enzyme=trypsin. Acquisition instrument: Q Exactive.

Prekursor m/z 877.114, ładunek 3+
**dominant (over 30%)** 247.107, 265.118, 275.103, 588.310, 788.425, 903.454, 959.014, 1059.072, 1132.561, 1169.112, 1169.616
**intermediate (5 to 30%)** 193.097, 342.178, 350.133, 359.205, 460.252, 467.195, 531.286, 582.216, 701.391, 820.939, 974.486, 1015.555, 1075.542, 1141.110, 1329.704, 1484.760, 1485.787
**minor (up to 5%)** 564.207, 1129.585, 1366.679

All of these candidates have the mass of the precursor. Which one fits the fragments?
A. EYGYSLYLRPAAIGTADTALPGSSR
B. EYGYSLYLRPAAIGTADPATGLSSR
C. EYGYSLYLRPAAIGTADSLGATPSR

C = EYGYSLYLRPAAIGTADSLGATPSR. In terms of matched b and y ions, the counts are 12 for A, 12 for B and 17 for C.

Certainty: 0.99
Identified fragments:
- 359.21: y3+
- 460.25: y4+
- 531.29: y5+
- 588.31: y6+
- 701.39: y7+
- 788.43: y8+
- 903.45: y9+
- 974.49: y10+
- 1075.54: y11+
- 1132.56: y12+
- 1484.76: y16+
- 820.94: y17++
- 959.01: y19++
- 1015.56: y20++
- 1059.07: y21++
- 1169.11: y23++
- 350.13: b3+
- 342.18: y3-NH3+
- 275.10: b2-H2O+
- 582.22: b5-H2O+
- 1366.68: b12-H2O+
- 265.12: a2+
- 1169.62: y23++ isotope